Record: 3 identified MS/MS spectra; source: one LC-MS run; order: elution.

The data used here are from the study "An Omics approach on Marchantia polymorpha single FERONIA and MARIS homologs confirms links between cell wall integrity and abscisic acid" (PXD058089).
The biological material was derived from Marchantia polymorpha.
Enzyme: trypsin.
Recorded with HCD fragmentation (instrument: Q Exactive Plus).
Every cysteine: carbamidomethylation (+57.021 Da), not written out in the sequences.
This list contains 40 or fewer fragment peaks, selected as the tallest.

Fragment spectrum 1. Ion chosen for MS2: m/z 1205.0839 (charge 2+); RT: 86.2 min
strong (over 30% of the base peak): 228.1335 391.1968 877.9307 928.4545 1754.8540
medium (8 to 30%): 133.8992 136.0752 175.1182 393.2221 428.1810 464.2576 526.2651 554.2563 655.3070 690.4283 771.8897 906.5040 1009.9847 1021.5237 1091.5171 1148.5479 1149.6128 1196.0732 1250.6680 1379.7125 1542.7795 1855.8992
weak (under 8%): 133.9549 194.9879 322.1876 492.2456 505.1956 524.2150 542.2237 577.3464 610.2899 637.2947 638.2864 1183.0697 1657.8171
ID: LNYYTPDYETKDTDILAAFR
Match probability: 99%
PTMs: none | Molecular formula: C110H161N25O36 | Observed mass: 2408.153 Da
Assigned peaks:
- 175.12: y1
- 322.19: y2
- 393.22: y3
- 464.26: y4
- 577.35: y5
- 690.43: y6
- 906.50: y8
- 1021.52: y9
- 1149.61: y10
- 1250.67: y11
- 1379.71: y12
- 1542.78: y13
- 771.89: y13 2+
- 1657.82: y14
- 1754.85: y15
- 877.93: y15 2+
- 1855.90: y16
- 928.45: y16 2+
- 1009.98: y17 2+
- 1091.52: y18 2+
- 1148.55: y19 2+
- 228.13: b2
- 391.20: b3
- 554.26: b4
- 655.31: b5
- 637.29: b5-H2O
- 638.29: b5-NH3
- 526.27: a4
- 1196.07: precursor-H2O 2+
- 428.18: int YYT
- 542.22: int NYYT
- 136.08: imm. Y

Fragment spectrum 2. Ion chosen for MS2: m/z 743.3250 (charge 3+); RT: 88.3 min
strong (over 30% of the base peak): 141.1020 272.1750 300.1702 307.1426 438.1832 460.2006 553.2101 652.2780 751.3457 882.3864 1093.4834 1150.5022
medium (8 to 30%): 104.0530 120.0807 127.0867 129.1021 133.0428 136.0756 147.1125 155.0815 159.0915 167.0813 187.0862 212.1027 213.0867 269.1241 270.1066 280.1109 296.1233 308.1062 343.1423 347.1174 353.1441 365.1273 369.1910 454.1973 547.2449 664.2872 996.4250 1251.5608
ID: IWCFGPDTTGPNMVVDMCK
Match probability: 99%
PTMs: only the fixed ones | Molecular formula: C96H146N24O29S4 | Protein: Tr-type G domain-containing protein (AXG93_1040s1360, A0A176VGF7) | Species: Marchantia polymorpha | Observed mass: 2226.953 Da
Assigned peaks:
- 147.11: y1
- 307.14: y2
- 438.18: y3
- 553.21: y4
- 652.28: y5
- 751.35: y6
- 882.39: y7
- 996.43: y8
- 1093.48: y9
- 547.24: y9 2+
- 1150.50: y10
- 1251.56: y11
- 300.17: b2
- 460.20: b3
- 664.29: b5
- 129.10: y1-H2O
- 272.18: a2
- 127.09: int GP-CO
- 155.08: int GP
- 212.10: int PN
- 213.09: int PD
- 269.12: int GPN
- 270.11: int GPD
- 280.11: int CF-CO
- 308.11: int CF
- 343.14: int PNM
- 347.12: int WC
- 365.13: int CFG
- 104.05: imm. M
- 120.08: imm. F
- 133.04: imm. C(cam)
- 159.09: imm. W

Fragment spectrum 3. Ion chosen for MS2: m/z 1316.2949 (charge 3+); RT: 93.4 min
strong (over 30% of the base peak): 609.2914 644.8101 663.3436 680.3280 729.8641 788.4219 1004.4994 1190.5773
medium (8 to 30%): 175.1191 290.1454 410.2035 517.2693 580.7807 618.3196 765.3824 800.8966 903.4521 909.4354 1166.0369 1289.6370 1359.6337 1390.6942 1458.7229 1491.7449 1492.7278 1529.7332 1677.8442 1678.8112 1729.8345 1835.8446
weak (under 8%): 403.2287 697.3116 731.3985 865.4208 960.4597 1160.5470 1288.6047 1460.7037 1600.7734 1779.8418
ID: M[+15.9949]TPQPGVPAEEAGNAVAAESSTGTWTTVWTDGLTNLDR
Match probability: 85%
PTMs: oxidation on M1 | Molecular formula: C168H260N46O62S | Protein: Ribulose bisphosphate carboxylase large chain (rbcL, P06292) | Species: Marchantia polymorpha | Observed mass: 3945.863 Da
Assigned peaks:
- 175.12: y1
- 290.15: y2
- 403.23: y3
- 517.27: y4
- 618.32: y5
- 731.40: y6
- 788.42: y7
- 903.45: y8
- 1004.50: y9
- 1190.58: y10
- 1289.64: y11
- 1390.69: y12
- 1491.74: y13
- 909.44: y16-H2O 2+
- 960.46: y17-NH3 2+
- 410.20: b4-CH4SO
- 663.34: b7-CH4SO